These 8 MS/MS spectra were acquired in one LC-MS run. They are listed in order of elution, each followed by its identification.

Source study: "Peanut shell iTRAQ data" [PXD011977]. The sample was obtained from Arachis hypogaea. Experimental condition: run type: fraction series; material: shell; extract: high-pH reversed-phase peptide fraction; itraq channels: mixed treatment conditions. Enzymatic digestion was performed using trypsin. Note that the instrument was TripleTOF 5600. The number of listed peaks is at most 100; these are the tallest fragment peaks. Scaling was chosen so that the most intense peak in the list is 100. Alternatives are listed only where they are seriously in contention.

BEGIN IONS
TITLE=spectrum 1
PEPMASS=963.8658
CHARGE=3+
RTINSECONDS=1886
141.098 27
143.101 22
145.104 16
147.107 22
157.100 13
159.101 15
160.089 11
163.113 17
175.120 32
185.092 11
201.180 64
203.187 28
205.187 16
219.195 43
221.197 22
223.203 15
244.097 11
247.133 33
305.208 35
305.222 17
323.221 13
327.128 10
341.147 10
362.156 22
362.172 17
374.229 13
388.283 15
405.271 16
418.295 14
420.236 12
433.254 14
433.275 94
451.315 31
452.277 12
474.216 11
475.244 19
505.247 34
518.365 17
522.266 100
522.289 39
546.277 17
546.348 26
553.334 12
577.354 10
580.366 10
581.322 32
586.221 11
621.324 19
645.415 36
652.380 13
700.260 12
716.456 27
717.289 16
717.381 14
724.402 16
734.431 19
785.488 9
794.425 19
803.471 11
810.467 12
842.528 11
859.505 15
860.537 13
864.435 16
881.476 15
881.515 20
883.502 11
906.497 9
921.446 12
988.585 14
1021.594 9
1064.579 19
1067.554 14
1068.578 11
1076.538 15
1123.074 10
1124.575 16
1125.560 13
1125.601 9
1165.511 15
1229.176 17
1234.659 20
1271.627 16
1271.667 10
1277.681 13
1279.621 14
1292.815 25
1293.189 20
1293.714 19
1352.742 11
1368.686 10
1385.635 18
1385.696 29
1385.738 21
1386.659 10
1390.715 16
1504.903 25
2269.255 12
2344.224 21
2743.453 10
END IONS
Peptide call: (itraq8)-QLVASGK(itraq8)PDNFGGEFLVPSYR
How sure: 99%
Chemical formula: C118[13C]14H205N33[15N]2O37 | Neutral mass: 2888.576 Da | Order not shown by the fragments: S5-K7, P8-D9, G13-E14, P18-Y20
Labelled peaks:
m/z 175.120: y1
m/z 327.128: internal PDN
m/z 405.271: a1
m/z 433.275: b1
m/z 505.247: y4-NH3
m/z 518.365: a2
m/z 522.266: y4
m/z 546.348: b2
m/z 621.324: y5
m/z 645.415: b3
m/z 716.456: b4
m/z 717.381: y6-NH3
m/z 734.431: y6
m/z 785.488: b5-H2O
m/z 881.476: y7
m/z 883.502: b11^2+
m/z 1067.554: y9
m/z 1123.074: y18^2+
m/z 1124.575: y10
m/z 1229.176: y20^2+
m/z 1271.627: y11
m/z 1292.815: b7
m/z 1385.696: y12
m/z 1504.903: b9
m/z 2269.255: b16
m/z 2344.224: y19

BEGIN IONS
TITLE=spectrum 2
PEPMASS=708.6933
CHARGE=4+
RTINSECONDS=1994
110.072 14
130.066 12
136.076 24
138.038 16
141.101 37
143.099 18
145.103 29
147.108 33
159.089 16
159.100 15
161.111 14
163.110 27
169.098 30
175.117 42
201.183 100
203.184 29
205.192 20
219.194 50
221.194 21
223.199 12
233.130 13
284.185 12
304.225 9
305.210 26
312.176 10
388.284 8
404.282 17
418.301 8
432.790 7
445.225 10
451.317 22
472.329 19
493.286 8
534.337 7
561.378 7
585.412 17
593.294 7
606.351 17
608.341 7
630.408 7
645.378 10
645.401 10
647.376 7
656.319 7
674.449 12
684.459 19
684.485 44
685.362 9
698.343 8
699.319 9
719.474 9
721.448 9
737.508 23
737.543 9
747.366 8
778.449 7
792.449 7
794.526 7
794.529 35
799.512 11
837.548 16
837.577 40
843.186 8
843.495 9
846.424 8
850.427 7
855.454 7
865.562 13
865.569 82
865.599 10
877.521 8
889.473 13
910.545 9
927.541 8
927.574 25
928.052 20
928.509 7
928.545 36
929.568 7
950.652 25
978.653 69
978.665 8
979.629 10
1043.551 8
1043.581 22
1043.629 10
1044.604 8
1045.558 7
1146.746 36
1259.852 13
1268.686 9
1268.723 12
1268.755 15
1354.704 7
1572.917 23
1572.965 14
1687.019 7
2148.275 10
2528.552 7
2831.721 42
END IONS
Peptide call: (itraq8)-K(itraq8)GAIPALPK(itraq8)DEDVLALIR
How sure: 99%
Chemical formula: C108[13C]21H223N32[15N]3O34 | Neutral mass: 2830.744 Da | Order not shown by the fragments: P5-A6, P8-K9, A15-I17
Labelled peaks:
m/z 175.117: y1
m/z 305.210: cleaved tag
m/z 472.329: y4
m/z 585.412: y5
m/z 630.408: b7^2+
m/z 684.485: y6
m/z 737.508: b1
m/z 778.449: y11-NH3^2+
m/z 794.529: b2
m/z 799.512: y7
m/z 837.577: a3
m/z 843.495: y12^2+
m/z 865.569: b3
m/z 910.545: y8-H2O
m/z 927.541: y14^2+
m/z 928.545: y8
m/z 950.652: a4
m/z 978.653: b4
m/z 1043.581: y9
m/z 1146.746: b6
m/z 1259.852: b7
m/z 1572.917: y11
m/z 2148.275: b12

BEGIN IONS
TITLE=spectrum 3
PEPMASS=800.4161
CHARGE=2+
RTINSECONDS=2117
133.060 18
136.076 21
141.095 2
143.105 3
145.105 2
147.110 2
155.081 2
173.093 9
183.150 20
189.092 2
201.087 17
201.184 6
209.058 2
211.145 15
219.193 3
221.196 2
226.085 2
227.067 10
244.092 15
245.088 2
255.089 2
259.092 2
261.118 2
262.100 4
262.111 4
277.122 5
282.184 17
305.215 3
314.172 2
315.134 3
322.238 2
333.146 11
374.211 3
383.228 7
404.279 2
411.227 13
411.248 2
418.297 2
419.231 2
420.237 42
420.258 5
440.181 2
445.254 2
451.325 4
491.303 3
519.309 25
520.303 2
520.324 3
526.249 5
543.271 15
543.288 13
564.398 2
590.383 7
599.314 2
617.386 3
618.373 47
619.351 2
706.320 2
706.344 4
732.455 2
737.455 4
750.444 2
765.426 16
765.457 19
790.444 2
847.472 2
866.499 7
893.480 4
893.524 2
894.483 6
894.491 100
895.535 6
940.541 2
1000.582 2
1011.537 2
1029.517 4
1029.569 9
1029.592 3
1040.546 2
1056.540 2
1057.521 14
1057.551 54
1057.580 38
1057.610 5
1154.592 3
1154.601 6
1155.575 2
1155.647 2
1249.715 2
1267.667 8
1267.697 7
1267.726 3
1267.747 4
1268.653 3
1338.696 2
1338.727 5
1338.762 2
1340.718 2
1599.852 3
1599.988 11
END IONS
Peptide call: (itraq8)-DVVFEYPIAEN
How sure: 99%
Chemical formula: C67[13C]7H110N15[15N]O23 | Neutral mass: 1598.818 Da | Order not shown by the fragments: none
Labelled peaks:
m/z 133.060: y1
m/z 136.076: imm. Y
m/z 173.093: internal AE-CO
m/z 183.150: internal PI-CO
m/z 201.087: internal AE
m/z 211.145: internal PI
m/z 244.092: y2-H2O
m/z 262.100: y2
m/z 305.215: cleaved tag
m/z 314.172: internal IAE
m/z 315.134: y3-H2O
m/z 333.146: y3
m/z 411.227: internal PIAE
m/z 420.237: b1
m/z 440.181: internal FEY
m/z 519.309: b2
m/z 526.249: y5-NH3
m/z 543.271: y5
m/z 590.383: a3
m/z 618.373: b3
m/z 706.344: y6
m/z 737.455: a4
m/z 765.457: b4
m/z 866.499: a5
m/z 894.491: b5
m/z 1057.551: b6
m/z 1154.601: b7
m/z 1267.697: b8
m/z 1338.727: b9

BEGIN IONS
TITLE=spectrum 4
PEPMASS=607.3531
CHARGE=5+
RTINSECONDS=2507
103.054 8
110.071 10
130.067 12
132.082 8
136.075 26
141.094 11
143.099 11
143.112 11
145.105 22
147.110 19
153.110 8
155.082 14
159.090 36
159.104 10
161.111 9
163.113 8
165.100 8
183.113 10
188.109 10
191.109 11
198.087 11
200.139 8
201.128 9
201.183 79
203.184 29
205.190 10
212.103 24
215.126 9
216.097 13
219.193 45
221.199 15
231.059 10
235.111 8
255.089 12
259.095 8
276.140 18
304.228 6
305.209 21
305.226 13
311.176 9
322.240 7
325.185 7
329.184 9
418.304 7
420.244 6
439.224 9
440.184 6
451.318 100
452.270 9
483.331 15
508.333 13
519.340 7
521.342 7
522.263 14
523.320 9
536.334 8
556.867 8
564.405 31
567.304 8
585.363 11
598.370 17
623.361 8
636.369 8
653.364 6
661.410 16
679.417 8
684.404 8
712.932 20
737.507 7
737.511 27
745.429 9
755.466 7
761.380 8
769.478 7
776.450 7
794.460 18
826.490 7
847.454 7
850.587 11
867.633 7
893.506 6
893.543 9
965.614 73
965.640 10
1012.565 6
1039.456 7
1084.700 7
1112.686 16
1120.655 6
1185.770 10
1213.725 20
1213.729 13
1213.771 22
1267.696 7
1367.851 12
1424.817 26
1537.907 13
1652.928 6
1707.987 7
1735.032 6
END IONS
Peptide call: (itraq8)-K(itraq8)LDFTPGGINTIFQVNDLK(itraq8)
How sure: 99%
Chemical formula: C118[13C]21H226N33[15N]3O38 | Neutral mass: 3031.729 Da | Order not shown by the fragments: P6-G7, T11-V15
Labelled peaks:
m/z 212.103: internal PGG
m/z 305.209: cleaved tag
m/z 325.185: internal PGGI
m/z 451.318: y1
m/z 564.405: y2
m/z 598.370: b5-H2O^2+
m/z 661.410: y3-H2O
m/z 679.417: y3
m/z 684.404: b7^2+
m/z 712.932: b8^2+
m/z 737.511: b1
m/z 769.478: b9^2+
m/z 776.450: y4-NH3
m/z 826.490: b10^2+
m/z 850.587: b2
m/z 965.614: b3
m/z 1112.686: b4
m/z 1120.655: b15^2+
m/z 1213.729: b5
m/z 1424.817: b8
m/z 1537.907: b9
m/z 1735.032: b11-H2O

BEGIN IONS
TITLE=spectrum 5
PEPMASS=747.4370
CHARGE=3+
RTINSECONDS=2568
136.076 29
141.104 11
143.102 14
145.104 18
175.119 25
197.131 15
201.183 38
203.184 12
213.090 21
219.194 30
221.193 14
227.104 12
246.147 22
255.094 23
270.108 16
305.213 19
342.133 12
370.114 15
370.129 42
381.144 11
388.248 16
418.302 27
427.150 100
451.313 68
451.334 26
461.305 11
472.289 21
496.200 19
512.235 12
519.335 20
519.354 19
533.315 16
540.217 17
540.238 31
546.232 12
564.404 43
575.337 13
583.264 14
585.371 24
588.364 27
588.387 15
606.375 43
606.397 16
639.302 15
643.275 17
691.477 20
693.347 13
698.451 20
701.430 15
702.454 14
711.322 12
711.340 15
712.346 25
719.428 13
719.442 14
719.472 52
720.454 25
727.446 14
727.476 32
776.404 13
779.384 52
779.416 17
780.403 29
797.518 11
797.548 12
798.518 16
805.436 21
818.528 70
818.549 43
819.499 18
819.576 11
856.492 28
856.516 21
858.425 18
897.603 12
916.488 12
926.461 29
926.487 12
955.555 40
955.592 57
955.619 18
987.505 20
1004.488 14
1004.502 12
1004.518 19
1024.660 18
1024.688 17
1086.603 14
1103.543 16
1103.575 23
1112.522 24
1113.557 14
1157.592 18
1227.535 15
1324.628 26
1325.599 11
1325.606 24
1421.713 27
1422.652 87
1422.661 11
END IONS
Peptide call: (itraq8)-IDQDNNVIQVVILVPTR
How sure: 90%
Chemical formula: C92[13C]7H170N27[15N]O30 | Neutral mass: 2239.289 Da | Order not shown by the fragments: Q3-D4, Q9-V10, V14-T16
Labelled peaks:
m/z 175.119: y1
m/z 305.213: cleaved tag
m/z 418.302: b1
m/z 472.289: y4
m/z 533.315: b2
m/z 585.371: y5
m/z 698.451: y6
m/z 776.404: b4
m/z 797.518: y7
m/z 1004.502: b6
m/z 1024.660: y9
m/z 1103.575: b7

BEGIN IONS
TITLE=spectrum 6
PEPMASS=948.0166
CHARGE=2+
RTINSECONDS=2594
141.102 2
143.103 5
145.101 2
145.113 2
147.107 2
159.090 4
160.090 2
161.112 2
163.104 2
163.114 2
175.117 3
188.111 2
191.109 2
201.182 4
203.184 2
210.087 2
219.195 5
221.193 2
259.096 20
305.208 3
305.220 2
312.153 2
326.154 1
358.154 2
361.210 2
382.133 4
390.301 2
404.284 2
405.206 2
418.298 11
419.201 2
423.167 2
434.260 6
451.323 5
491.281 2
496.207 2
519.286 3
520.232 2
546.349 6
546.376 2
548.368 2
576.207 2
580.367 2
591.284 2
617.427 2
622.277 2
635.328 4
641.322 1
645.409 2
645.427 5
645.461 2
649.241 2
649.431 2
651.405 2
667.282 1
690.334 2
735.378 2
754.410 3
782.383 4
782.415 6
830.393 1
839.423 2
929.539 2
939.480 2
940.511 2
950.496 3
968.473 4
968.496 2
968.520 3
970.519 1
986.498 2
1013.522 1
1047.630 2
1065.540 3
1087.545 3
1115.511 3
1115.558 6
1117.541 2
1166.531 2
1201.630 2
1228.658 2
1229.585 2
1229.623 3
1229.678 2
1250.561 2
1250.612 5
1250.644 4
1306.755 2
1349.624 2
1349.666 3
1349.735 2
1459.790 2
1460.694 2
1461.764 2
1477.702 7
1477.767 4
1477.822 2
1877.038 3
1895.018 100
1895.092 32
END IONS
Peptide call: (itraq8)-LQVWDTLSESAVSR
How sure: 90%
Chemical formula: C76[13C]7H135N22[15N]O27 | Neutral mass: 1894.019 Da | Order not shown by the fragments: W4-E9, S10-S13
Labelled peaks:
m/z 159.090: imm. W
m/z 175.117: y1
m/z 390.301: a1
m/z 418.298: b1
m/z 519.286: y5
m/z 546.349: b2
m/z 617.427: a3
m/z 645.427: b3
m/z 1229.678: b8-H2O
m/z 1250.612: y11
m/z 1349.666: y12
m/z 1460.694: y13-NH3
m/z 1477.702: y13
m/z 1895.018: prec

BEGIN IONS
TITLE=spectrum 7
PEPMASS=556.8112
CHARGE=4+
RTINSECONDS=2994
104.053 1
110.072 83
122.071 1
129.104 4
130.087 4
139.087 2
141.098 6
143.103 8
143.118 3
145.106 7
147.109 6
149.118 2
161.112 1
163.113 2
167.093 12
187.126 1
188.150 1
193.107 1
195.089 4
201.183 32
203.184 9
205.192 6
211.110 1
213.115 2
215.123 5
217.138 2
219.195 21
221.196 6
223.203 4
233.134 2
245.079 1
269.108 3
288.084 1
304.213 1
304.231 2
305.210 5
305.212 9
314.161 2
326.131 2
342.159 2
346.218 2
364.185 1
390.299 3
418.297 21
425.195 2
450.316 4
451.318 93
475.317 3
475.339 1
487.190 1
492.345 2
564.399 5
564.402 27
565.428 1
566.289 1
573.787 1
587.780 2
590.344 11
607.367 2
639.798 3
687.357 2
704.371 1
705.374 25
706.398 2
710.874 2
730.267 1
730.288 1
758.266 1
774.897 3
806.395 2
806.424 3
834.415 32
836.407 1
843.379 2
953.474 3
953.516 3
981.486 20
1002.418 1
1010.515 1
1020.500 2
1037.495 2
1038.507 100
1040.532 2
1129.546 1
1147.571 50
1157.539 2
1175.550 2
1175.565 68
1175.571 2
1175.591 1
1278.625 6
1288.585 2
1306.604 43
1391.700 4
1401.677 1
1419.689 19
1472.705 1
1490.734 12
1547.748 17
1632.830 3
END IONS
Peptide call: (itraq8)-LGDDEFGHMLAGILK(itraq8)
How sure: 99%
Chemical formula: C86[13C]14H162N24[15N]2O28S | Neutral mass: 2223.216 Da | Order not shown by the fragments: none
Labelled peaks:
m/z 104.053: imm. M
m/z 110.072: imm. H
m/z 167.093: internal GH-CO
m/z 195.089: internal GH
m/z 245.079: internal DE
m/z 269.108: internal HM
m/z 288.084: internal GDD
m/z 305.212: cleaved tag
m/z 326.131: internal GHM
m/z 390.299: a1
m/z 418.297: b1
m/z 451.318: y1
m/z 475.317: b2
m/z 564.402: y2
m/z 590.344: b3
m/z 687.357: b4-H2O
m/z 705.374: b4
m/z 806.424: a5
m/z 834.415: b5
m/z 981.486: b6
m/z 1010.515: a7
m/z 1020.500: b7-H2O
m/z 1038.507: b7
m/z 1147.571: a8
m/z 1175.565: b8
m/z 1288.585: b9-H2O
m/z 1306.604: b9
m/z 1391.700: a10
m/z 1401.677: b10-H2O
m/z 1419.689: b10
m/z 1472.705: b11-H2O
m/z 1490.734: b11
m/z 1547.748: b12

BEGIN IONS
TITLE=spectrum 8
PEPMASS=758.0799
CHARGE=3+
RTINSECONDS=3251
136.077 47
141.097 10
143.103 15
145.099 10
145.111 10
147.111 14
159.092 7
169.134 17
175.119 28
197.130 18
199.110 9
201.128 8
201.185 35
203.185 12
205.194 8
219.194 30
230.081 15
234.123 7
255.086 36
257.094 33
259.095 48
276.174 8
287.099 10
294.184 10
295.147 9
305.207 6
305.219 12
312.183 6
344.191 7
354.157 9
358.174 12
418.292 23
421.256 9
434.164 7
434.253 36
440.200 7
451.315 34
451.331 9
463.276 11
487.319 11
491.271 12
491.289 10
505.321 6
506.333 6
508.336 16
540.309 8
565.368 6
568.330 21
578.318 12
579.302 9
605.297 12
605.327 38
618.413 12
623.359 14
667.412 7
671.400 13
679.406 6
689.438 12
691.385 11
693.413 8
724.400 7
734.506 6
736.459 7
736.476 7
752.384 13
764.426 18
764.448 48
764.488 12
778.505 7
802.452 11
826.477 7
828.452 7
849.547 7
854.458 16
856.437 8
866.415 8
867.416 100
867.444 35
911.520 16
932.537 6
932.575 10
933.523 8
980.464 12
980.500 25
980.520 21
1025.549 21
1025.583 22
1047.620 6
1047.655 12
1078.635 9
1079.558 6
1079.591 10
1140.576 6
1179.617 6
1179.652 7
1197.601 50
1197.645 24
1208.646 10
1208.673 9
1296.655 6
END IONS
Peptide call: (itraq8)-LSLAENFEYVMYGK(itraq8)
How sure: 90%
Chemical formula: C91[13C]14H162N22[15N]2O29S | Neutral mass: 2271.218 Da | Order not shown by the fragments: E5-N6, Y9-V10
Labelled peaks:
m/z 136.077: imm. Y
m/z 418.292: b1
m/z 451.315: y1
m/z 487.319: b2-H2O
m/z 505.321: b2
m/z 508.336: y2
m/z 618.413: b3
m/z 671.400: y3
m/z 689.438: b4
m/z 752.384: prec-NH3^3+
m/z 802.452: y4
m/z 932.537: b6
m/z 1079.591: b7
m/z 1208.646: b8